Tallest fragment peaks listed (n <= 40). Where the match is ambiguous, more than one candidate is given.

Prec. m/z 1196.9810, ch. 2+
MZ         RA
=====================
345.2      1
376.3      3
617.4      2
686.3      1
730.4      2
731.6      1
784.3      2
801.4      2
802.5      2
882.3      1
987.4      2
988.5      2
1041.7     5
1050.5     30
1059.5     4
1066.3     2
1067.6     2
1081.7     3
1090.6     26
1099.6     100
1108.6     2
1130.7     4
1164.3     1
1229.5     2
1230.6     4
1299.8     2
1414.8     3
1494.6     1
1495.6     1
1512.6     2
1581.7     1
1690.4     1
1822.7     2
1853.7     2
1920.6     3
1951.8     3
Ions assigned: 376.3 [y1 +K(tmt)]; 882.3 [y5]; 1164.3 [y7 +S(ph)D]; 730.4 [b5]; 801.4 [b6 +A]; 987.4 [b8 +GE]; 1229.5 [b10 +LE]; 617.4 [y4-H3PO4]; 1066.3 [y7-H3PO4]
Peptide: (tmt)-DGLTNAGELES(ph)DS(ph)GS(ph)DK(tmt)
Reliability: 90%
Not ruled out: none
Molecular formula: C82[13C]8H150N21[15N]2O46P3; Calculated monoisotopic mass: 2391.9527 Da; Intensity explained: 7%; Bond coverage: 6 of 16; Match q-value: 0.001; Source protein: Polycomb complex protein BMI-1 (BMI1, P35226); Precursor neutral mass: 2391.947 Da

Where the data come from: Organism: Homo sapiens. Experimental condition: strain: HEK293T; material: cells; extract: phosphopeptide enrichment (Fe-NTA); fraction: 1. Protease: trypsin. The spectra come from Orbitrap Fusion Lumos, and fragmentation was by CID. The fragment scans are low resolution (about ±0.5 m/z).